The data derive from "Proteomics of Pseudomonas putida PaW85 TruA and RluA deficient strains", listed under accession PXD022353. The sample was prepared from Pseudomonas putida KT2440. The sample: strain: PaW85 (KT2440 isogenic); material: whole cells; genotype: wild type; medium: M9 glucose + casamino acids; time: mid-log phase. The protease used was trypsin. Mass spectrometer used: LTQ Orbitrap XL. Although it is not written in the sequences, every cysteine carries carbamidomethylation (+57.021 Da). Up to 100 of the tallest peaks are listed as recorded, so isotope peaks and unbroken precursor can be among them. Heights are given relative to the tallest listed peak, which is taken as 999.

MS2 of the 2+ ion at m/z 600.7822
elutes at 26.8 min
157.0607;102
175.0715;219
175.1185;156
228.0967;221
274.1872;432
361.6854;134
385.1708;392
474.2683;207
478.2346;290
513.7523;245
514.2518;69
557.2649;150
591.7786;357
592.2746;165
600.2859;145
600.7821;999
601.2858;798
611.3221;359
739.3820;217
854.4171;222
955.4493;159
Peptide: SSATDQHAEVR
Confidence: confident
Formula: C47H77N17O20
Monoisotopic mass: 1199.5531 Da
Bonds covered: 9 of 10
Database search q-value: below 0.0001
Residues the ladder does not order: A8-E9
What each peak is:
| m/z | ion |
|---|---|
| 157.0607 | b2-18 |
| 175.0715 | b2 |
| 175.1185 | y1 |
| 228.0967 | b3-18 |
| 274.1872 | y2 |
| 361.6854 | y6-17^2 |
| 474.2683 | y4 |
| 478.2346 | y8^2 |
| 513.7523 | y9^2 |
| 514.2518 | y9^2+i |
| 557.2649 | y10^2 |
| 591.7786 | precursor-18^2 |
| 592.2746 | precursor-18^2+i |
| 600.7821 | precursor^2 |
| 601.2858 | precursor^2+i |
| 611.3221 | y5 |
| 739.3820 | y6 |
| 854.4171 | y7 |
| 955.4493 | y8 |